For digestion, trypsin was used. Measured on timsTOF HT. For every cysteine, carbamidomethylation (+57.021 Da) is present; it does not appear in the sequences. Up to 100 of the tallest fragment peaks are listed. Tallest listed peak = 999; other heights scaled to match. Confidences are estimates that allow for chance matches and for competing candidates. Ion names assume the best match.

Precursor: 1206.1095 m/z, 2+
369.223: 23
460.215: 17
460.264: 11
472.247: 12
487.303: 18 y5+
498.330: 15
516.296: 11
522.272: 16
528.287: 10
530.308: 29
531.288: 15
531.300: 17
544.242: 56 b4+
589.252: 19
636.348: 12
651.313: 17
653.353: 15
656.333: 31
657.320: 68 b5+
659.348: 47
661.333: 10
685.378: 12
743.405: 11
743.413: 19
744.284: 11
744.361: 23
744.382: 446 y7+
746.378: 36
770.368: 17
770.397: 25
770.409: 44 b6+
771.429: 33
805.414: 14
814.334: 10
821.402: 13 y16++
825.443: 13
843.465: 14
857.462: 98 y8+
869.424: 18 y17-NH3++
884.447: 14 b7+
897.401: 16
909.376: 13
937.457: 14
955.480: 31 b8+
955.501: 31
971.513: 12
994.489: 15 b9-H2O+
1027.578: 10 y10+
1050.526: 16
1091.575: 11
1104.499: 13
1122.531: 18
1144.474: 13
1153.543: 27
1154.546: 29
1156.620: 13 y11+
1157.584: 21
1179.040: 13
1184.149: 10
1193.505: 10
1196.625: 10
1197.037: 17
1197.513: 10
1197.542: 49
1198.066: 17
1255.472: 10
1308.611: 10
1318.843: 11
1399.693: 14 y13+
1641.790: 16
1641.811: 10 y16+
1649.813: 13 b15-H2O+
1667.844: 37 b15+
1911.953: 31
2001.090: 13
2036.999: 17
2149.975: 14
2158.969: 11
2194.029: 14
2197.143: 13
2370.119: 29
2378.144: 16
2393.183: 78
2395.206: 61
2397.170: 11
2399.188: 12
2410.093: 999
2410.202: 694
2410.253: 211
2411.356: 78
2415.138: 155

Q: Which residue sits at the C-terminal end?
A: R (arginine).

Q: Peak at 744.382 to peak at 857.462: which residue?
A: The separation is 113.080, consistent with leucine or isoleucine (L/I) at residue mass 113.084.

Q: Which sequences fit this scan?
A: LWDEIINAGENEGIIPCGLAAR (0.99)
Further peaks fit a co-eluting peptide: GFGFIEMNDDEGQQAIEALNGR [z=2] - 522.272 [b5+]; 530.308 [y5+]; 651.313 [b6+]; 659.348 [y6+]; 843.465 [y8+]; 2149.975 [y19+]